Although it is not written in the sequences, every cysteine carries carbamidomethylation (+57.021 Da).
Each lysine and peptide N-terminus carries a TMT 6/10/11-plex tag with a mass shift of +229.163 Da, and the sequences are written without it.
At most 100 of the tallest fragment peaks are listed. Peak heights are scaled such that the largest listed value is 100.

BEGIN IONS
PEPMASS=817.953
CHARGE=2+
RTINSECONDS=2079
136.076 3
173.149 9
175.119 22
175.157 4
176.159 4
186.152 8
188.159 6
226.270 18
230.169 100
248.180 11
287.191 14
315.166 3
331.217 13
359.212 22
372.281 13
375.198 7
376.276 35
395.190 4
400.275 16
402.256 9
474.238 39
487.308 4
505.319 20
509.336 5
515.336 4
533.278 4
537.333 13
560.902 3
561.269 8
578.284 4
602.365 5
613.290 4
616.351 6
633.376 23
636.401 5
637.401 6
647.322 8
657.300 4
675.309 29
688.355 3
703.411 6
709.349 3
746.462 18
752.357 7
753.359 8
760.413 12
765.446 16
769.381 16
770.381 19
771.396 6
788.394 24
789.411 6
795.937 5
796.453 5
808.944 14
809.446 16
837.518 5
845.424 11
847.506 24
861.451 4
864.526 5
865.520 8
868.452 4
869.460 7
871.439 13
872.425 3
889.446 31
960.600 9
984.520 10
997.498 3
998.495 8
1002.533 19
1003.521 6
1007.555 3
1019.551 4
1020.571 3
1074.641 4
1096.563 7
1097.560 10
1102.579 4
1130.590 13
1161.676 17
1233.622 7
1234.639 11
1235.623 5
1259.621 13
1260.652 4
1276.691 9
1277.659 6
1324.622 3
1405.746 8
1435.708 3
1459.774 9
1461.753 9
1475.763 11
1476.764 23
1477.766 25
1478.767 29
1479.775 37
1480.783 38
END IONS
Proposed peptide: EDSNLTLQEK
Match confidence: confident
Other contenders: none close
Chemical formula: C64[13C]8H121N15[15N]2O25
Matched intensity: 49%
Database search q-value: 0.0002
Source protein: Ras GTPase-activating-like protein IQGAP1 (IQGAP1, P46940)
Protein positions: 1446-1455
Measured neutral mass: 1633.891 Da
Order not shown by the fragments: none
Ions assigned:
  376.276 y1
  505.319 y2
  633.376 y3
  746.462 y4
  847.506 y5
  960.600 y6
  1074.641 y7
  1161.676 y8
  1276.691 y9
  359.212 b1
  474.238 b2
  561.269 b3
  675.309 b4
  788.394 b5
  889.446 b6
  1002.533 b7
  1130.590 b8
  1259.621 b9
  487.308 y2-H2O
  616.351 y3-NH3
  657.300 b4-H2O
  770.381 b5-H2O
  871.439 b6-H2O
  872.425 b6-NH3
  984.520 b7-H2O
  331.217 a1
  533.278 a3
  647.322 a4
  861.451 a6
  808.944 prec-H2O²⁺
  809.446 prec-NH3²⁺
  315.166 internal SNL
  230.169 cleaved tag

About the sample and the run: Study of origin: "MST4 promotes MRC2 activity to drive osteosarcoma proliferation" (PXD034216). Sample organism: Homo sapiens. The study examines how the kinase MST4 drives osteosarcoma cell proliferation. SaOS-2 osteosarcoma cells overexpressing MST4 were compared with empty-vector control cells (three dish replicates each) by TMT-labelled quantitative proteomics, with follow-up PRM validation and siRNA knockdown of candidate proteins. Sample details: strain: SaOS-2; material: osteosarcoma cells; tmt mix: MST4 overexpression and empty vector control, three replicates each. The digest was prepared with trypsin. Spectra were recorded on Orbitrap Fusion using HCD fragmentation.